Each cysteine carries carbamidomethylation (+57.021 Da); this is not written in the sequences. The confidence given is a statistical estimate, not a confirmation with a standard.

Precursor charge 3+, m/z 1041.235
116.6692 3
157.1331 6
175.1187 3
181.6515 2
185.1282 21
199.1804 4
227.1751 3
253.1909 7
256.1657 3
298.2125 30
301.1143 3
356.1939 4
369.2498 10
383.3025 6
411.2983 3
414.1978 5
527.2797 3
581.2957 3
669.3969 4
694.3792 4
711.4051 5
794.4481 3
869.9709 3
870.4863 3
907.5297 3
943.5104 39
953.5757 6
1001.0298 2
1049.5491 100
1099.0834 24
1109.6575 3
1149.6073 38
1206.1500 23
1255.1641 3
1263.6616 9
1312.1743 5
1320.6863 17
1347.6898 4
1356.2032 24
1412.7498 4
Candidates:
#1 IALIANDLTVPDFSNAEVERPLAVSLPTR | almost certain
Intensity explained: 93%
Bond coverage: 15 of 28
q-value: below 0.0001
Protein's organism: Mycobacterium tuberculosis
Stretches of unproven order: I1-A2, S14-E17, V18-R20, P21-T28
Peaks accounted for:
- y1, 175.1187
- y9, 953.5757
- y12²⁺, 669.3969
- y16²⁺, 869.9709
- y17²⁺, 943.5104
- y18²⁺, 1001.0298
- y19²⁺, 1049.5491
- y20²⁺, 1099.0834
- y21²⁺, 1149.6073
- y22²⁺, 1206.1500
- y23²⁺, 1263.6616
- y24²⁺, 1320.6863
- y25²⁺, 1356.2032
- y26²⁺, 1412.7498
- b2, 185.1282
- b3, 298.2125
- b4, 411.2983
- b7, 711.4051
- y3-NH3, 356.1939
- y24-NH3²⁺, 1312.1743
- y25-NH3²⁺, 1347.6898
- b7-NH3, 694.3792
- b9-H2O, 907.5297
- a2, 157.1331
- a4, 383.3025
- LI-CO internal, 199.1804
- LI internal, 227.1751
- AND internal, 301.1143
- ALIA internal, 369.2498
- IAND internal, 414.1978

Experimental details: The biological material was derived from Mycobacterium tuberculosis H37Rv. The proteins were cleaved with trypsin. The mass spectrometer was Orbitrap Eclipse.